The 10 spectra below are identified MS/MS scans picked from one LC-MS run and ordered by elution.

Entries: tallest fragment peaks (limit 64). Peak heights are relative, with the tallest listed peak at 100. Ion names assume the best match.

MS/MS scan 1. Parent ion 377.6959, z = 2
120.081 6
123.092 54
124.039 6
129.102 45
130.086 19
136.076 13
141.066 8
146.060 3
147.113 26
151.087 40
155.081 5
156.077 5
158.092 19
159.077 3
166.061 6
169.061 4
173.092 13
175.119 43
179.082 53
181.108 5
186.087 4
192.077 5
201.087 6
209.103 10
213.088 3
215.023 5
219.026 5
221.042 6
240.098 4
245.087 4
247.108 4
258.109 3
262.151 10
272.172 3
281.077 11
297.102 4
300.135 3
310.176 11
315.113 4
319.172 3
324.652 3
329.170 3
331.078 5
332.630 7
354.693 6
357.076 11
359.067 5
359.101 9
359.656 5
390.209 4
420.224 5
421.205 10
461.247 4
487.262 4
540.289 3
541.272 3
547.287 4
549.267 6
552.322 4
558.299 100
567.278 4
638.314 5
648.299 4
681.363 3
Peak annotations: 175.119 y1, 262.151 y2, 319.172 y3, 390.209 y4, 461.247 y5, 558.299 y6, 158.092 y1-NH3, 540.289 y6-H2O, 541.272 y6-NH3, 179.082 b2-H2O
Leading candidate: (ac)-PGPAAGSR
Assignment confidence: almost certain, 99%
Modifications: acetylation on the N-terminus
Chemical formula: C31H51N11O11
Bonds covered: 6 of 7
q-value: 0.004
Source protein: Casein kinase II subunit alpha' (CSNK2A2, P19784)
Observed mass: 753.377 Da

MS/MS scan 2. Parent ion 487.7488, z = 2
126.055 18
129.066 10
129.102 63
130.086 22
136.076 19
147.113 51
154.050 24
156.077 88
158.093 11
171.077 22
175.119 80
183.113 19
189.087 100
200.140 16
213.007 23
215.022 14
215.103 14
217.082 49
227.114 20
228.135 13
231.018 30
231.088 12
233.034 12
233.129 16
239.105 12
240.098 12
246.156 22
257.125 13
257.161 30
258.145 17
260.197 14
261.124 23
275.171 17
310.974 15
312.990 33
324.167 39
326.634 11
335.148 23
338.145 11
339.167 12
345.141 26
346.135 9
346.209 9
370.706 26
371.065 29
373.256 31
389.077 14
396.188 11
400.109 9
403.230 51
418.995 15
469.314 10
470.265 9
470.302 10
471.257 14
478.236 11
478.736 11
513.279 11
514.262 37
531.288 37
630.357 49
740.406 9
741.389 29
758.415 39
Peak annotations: 147.113 y1, 275.171 y2, 346.209 y3, 403.230 y4, 531.288 y5, 630.357 y6, 758.415 y7, 217.082 b2, 345.141 b3, 129.102 y1-H2O, 130.086 y1-NH3, 257.161 y2-H2O, 258.145 y2-NH3, 514.262 y5-NH3, 741.389 y7-NH3, 189.087 a2, 257.125 int. QGA
Leading candidate: SEQVQGAQK
Assignment confidence: almost certain, 99%
Modifications: none
Chemical formula: C39H67N13O16
Bonds covered: 7 of 8
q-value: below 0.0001
Source protein: Tyrosine-protein kinase JAK1 (JAK1, P23458)
Observed mass: 973.483 Da

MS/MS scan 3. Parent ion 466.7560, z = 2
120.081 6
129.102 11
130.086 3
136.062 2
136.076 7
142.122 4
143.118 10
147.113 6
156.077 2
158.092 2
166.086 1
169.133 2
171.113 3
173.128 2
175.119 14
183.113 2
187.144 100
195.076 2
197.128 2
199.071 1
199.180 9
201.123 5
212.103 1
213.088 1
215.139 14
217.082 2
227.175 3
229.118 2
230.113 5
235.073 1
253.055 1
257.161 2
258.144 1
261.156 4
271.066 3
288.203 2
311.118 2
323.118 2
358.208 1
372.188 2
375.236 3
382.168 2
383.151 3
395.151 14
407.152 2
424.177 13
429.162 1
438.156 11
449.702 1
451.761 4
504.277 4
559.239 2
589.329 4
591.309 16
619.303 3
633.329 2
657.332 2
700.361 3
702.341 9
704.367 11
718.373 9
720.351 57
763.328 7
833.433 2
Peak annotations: 147.113 y1, 261.156 y2, 589.329 y5, 718.373 y6, 215.139 b2, 129.102 y1-H2O, 130.086 y1-NH3, 372.188 y3-NH3, 700.361 y6-H2O, 197.128 b2-H2O, 187.144 a2
Leading candidate: TIESLQNK
Assignment confidence: almost certain, 98%
Modifications: none
Chemical formula: C39H69N11O15
Bonds covered: 4 of 7
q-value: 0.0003
Source protein: Serine/threonine-protein kinase SIK2 (SIK2, Q9H0K1)
Observed mass: 931.497 Da

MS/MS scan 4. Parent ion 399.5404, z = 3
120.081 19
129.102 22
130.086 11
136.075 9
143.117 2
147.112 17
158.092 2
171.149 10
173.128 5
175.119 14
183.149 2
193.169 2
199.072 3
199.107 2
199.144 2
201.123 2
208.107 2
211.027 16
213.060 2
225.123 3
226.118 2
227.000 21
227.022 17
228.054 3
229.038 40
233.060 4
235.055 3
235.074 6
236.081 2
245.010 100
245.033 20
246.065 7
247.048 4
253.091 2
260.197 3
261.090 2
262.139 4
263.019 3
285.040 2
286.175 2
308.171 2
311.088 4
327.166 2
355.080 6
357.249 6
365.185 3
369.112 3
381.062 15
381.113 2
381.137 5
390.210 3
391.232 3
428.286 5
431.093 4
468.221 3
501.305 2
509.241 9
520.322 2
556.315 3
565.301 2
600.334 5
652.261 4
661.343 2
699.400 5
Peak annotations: 147.112 y1, 365.185 y3, 565.301 y5, 129.102 y1-H2O, 130.086 y1-NH3, 501.305 y5-CH4SO, 120.081 b2-H2O++, 468.221 b4-NH3
Leading candidate: KQNNFSLAM(ox)K
Assignment confidence: highly likely, 85%
Modifications: oxidation on M9
Chemical formula: C51H85N15O16S
Bonds covered: 3 of 9
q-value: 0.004
Source protein: DNA-dependent protein kinase catalytic subunit (PRKDC, P78527)
Observed mass: 1195.599 Da

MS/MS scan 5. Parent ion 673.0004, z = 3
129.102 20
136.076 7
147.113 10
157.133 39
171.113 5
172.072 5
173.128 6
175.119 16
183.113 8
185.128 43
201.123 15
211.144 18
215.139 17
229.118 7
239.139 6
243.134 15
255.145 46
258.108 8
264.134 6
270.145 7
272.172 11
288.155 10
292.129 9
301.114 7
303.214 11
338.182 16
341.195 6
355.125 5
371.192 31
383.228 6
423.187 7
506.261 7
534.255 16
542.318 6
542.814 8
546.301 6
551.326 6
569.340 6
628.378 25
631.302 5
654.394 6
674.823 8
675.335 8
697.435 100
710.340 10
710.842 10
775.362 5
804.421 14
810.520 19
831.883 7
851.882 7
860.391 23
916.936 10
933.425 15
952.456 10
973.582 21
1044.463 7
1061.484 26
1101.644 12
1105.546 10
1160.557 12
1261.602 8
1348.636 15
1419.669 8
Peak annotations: 147.113 y1, 303.214 y2, 546.301 y4, 675.335 y5, 933.425 y7, 1061.484 y8, 1160.557 y9, 1261.602 y10, 631.302 y10++, 1348.636 y11, 674.823 y11++, 1419.669 y12, 710.340 y12++, 831.883 y14++, 860.391 y15++, 916.936 y16++, 952.456 y17++, 185.128 b2, 129.102 y1-H2O, 1044.463 y8-NH3, 851.882 y15-NH3++, 157.133 a2, 270.145 int. STV-H2O, 288.155 int. STV, 301.114 int. GNE, 710.842 y12++ isotope
Leading candidate: IALGNEASTVQEEEQDRK
Assignment confidence: almost certain, 99%
Modifications: none
Chemical formula: C82H137N25O34
Bonds covered: 14 of 17
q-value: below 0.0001
Source protein: Serine/threonine-protein kinase Nek3 (NEK3, P51956)
Observed mass: 2015.979 Da
Probably co-isolated: LEQYIPSRPLK, 2+, precursor 672.39. Ions: 243.134 b2, 371.192 b3, 534.255 b4, 697.435 y6, 810.520 y7, 973.582 y8, 1101.644 y9

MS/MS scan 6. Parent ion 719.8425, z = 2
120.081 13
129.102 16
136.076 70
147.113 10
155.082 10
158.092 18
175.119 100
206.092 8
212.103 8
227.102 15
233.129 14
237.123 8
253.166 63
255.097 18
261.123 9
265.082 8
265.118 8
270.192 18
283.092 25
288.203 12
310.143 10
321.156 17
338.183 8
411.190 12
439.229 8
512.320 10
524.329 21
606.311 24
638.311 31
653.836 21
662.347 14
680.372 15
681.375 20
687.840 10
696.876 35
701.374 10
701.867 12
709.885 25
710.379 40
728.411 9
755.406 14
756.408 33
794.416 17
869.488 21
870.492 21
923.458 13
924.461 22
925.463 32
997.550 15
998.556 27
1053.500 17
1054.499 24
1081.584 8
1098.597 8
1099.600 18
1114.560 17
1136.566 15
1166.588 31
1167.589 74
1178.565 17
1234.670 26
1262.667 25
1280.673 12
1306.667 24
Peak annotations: 175.119 y1, 288.203 y2, 524.329 y4, 1178.565 y10, 638.311 y11++, 261.123 b2, 158.092 y1-NH3, 270.192 y2-H2O, 1114.560 y10-CH4SO, 606.311 y11-CH4SO++, 233.129 a2, 687.840 p-CH4SO++, 120.081 imm F, 136.076 imm Y
Leading candidate: YPGSTFM(ox)DHVLR
Assignment confidence: highly likely, 90%
Modifications: oxidation on M7
Chemical formula: C64H95N17O19S
Bonds covered: 5 of 11
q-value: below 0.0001
Source protein: ATP-citrate synthase (ACLY, P53396)
Observed mass: 1437.670 Da

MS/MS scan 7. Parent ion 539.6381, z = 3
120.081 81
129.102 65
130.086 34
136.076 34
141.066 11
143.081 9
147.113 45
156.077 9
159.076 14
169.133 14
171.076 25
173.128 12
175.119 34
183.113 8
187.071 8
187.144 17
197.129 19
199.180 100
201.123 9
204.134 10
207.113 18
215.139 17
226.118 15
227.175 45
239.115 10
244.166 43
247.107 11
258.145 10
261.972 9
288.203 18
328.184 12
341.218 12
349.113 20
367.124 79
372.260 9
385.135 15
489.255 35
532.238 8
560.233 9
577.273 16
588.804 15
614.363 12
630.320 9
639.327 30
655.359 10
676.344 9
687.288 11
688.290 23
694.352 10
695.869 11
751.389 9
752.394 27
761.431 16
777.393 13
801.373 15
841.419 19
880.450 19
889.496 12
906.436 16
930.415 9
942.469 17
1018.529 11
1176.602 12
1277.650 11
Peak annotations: 147.113 y1, 244.166 y2, 372.260 y3, 614.363 y5, 761.431 y6, 889.496 y7, 1018.529 y8, 1176.602 y10, 588.804 y10++, 1277.650 y11, 639.327 y11++, 695.869 y12++, 227.175 b2, 129.102 y1-H2O, 130.086 y1-NH3, 630.320 y11-H2O++, 199.180 a2, 120.081 imm F
Leading candidate: LLITGTEQFNQKPK
Assignment confidence: almost certain, 99%
Modifications: none
Chemical formula: C73H121N19O22
Bonds covered: 10 of 13
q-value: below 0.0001
Source protein: Golgi-specific brefeldin A-resistance guanine nucleotide exchange factor 1 (GBF1, Q92538)
Observed mass: 1615.892 Da

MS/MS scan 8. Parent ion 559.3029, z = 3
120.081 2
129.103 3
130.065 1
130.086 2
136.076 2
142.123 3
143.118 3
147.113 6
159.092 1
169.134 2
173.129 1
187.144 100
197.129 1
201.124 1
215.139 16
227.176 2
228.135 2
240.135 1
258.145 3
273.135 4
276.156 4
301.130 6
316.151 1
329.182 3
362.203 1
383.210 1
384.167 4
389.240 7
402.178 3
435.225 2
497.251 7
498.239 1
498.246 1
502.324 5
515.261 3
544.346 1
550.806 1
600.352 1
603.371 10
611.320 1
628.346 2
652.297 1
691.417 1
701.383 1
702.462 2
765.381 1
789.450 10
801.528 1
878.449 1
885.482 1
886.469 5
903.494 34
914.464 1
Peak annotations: 147.113 y1, 276.156 y2, 652.297 y5, 765.381 y6, 129.103 y1-H2O, 130.086 y1-NH3, 258.145 y2-H2O, 701.383 y6-CH4SO
Leading candidate: QLLSNELLLTQM(ox)EK
Assignment confidence: highly likely, 90%
Modifications: oxidation on M12
Chemical formula: C72H126N18O25S
Bonds covered: 4 of 13
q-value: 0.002
Source protein: Exportin-5 (XPO5, Q9HAV4)
Observed mass: 1674.887 Da

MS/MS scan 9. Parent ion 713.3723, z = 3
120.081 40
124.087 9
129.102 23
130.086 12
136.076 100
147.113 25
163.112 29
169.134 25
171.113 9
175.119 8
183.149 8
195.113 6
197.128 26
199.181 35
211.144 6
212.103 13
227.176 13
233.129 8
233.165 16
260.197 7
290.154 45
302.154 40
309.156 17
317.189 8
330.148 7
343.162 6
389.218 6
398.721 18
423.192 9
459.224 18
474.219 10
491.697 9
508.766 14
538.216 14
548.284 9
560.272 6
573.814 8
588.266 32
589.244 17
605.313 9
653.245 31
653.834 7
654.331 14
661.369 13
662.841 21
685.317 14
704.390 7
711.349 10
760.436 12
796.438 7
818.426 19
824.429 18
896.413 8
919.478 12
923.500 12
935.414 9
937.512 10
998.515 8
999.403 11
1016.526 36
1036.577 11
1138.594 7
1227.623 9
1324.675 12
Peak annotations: 147.113 y1, 260.197 y2, 605.313 y5, 704.390 y6, 818.426 y7, 919.478 y8, 1016.526 y9, 508.766 y9++, 1227.623 y11, 1324.675 y12, 662.841 y12++, 227.176 b2, 129.102 y1-H2O, 130.086 y1-NH3, 998.515 y9-H2O, 653.834 y12-H2O++, 654.331 y12-NH3++, 199.181 a2, 309.156 int. PPN, 343.162 int. NVE, 459.224 int. PVFD, 588.266 int. PVFDE, 685.317 int. PVFDEP, 120.081 imm F
Leading candidate: ILPVFDEPPNPTNVEESLK
Assignment confidence: almost certain, 99%
Modifications: none
Chemical formula: C97H152N22O32
Bonds covered: 10 of 18
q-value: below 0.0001
Source protein: Tropomodulin-3 (TMOD3, Q9NYL9)
Observed mass: 2137.095 Da

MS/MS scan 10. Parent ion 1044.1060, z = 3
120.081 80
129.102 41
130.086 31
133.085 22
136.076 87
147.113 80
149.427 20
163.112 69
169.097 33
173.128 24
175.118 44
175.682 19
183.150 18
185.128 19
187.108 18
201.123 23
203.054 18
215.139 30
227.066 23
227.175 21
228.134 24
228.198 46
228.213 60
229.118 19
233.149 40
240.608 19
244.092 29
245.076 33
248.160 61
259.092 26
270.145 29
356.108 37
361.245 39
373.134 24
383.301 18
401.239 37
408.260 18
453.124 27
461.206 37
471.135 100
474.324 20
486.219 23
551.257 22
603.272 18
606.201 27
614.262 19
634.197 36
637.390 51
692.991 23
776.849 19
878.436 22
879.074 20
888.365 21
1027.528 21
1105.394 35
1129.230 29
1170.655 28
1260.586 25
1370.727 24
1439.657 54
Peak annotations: 147.113 y1, 248.160 y2, 361.245 y3, 474.324 y4, 637.390 y5, 1439.657 y12, 227.066 b2, 356.108 b3, 471.135 b4, 634.197 b5, 1105.394 b9, 129.102 y1-H2O, 130.086 y1-NH3, 453.124 b4-H2O, 606.201 a5, 373.134 int. DEQ, 486.219 int. EQVE, 136.076 imm Y
Leading candidate: (pyro)-QDEDYDEQVEESLQDEDDNDVYILTK
Assignment confidence: highly likely, 90%
Modifications: cyclisation to pyroglutamate on the N-terminus
Chemical formula: C131H192N30O59
Bonds covered: 11 of 25
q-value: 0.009
Source protein: Importin-5 (IPO5, O00410)
Observed mass: 3129.296 Da

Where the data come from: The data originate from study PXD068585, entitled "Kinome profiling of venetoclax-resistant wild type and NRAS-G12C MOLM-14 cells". Material from Homo sapiens was analysed. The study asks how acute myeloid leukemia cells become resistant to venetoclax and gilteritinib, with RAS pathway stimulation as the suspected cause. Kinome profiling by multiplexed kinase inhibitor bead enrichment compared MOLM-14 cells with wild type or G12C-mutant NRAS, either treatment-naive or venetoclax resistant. Recorded for this sample: strain: MOLM-14; material: cells; genotype: NRAS G12C; extract: multiplexed kinase inhibitor bead enrichment. The sample was digested using trypsin. Instrument: Q Exactive HF; fragmentation: HCD.